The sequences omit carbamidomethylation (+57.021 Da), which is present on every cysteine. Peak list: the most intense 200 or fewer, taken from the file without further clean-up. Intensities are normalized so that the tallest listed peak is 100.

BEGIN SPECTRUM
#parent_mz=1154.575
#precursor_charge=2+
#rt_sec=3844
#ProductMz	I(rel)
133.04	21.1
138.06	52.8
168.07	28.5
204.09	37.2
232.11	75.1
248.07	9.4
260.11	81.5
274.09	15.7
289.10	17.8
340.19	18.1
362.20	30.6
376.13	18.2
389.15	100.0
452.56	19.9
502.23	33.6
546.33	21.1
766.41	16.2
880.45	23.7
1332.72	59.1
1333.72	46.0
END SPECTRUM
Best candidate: CVEISCQVPEILNGYAISQK 0.90
Molecular formula: C99H162N26O33S2 | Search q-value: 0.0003 | Observed mass: 2307.135 Da
Fragment annotation:
389.15 b3
260.11 b2
232.11 a2
1332.72 y12
1333.72 y12 iso1
502.23 b4
362.20 y3
880.45 y8
133.04 a1
546.33 y5
376.13 internal SCQ
340.19 internal PEI
289.10 internal CQ
766.41 y7
248.07 internal SC

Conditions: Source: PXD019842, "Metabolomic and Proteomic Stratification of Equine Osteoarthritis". The specimen is from Equus caballus. Synovial fluid from horses with varying osteoarthritis severity was analysed by label-free proteomics, both native and after ProteoMiner depletion. The study aims to find protein markers that stratify osteoarthritis severity. Sample details: material: synovial fluid; extract: ProteoMiner depleted. Enzyme used for proteolysis: trypsin. Instrument: Q Exactive.